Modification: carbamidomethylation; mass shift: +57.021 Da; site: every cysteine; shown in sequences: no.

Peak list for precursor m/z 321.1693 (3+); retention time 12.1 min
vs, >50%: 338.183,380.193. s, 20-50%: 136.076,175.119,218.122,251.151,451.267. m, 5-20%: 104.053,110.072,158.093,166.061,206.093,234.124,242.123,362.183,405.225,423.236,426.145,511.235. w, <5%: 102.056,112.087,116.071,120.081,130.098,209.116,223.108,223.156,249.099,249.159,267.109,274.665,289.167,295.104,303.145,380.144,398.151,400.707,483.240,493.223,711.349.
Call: LHEMLYR
Chance of being right: 0.99
PTMs: none
Elemental formula: C43H68N12O11S
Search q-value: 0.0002
From protein: Plasmodium RESA N-terminal domain-containing protein (PF3D7_1102500, Q8IIX5)
Position in protein: 402-408
Species: Plasmodium falciparum
Observed mass: 960.486 Da
Residues the ladder does not order: L1-H2
Assigned peaks:
  102.056 imm(E)
  104.053 imm(M)
  110.072 imm(H)
  112.087 imm(R-NH3)
  136.076 imm(Y)
  158.093 y1-NH3
  175.119 y1
  223.156 a2
  249.099 int(HE-H2O)
  251.151 b2
  267.109 int(HE)
  338.183 y2
  362.183 b3-H2O
  380.193 b3
  398.151 int(HEM)
  451.267 y3
  483.240 a4
  493.223 b4-H2O
  511.235 b4
  711.349 y5

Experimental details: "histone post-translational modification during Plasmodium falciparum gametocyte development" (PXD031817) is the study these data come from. Sample organism: Plasmodium falciparum 3D7. Conditions of this sample: strain: 3D7; material: gametocytes; extract: acid-extracted histones, in-gel digest. Enzyme: trypsin. The peptides were measured on Q Exactive Plus.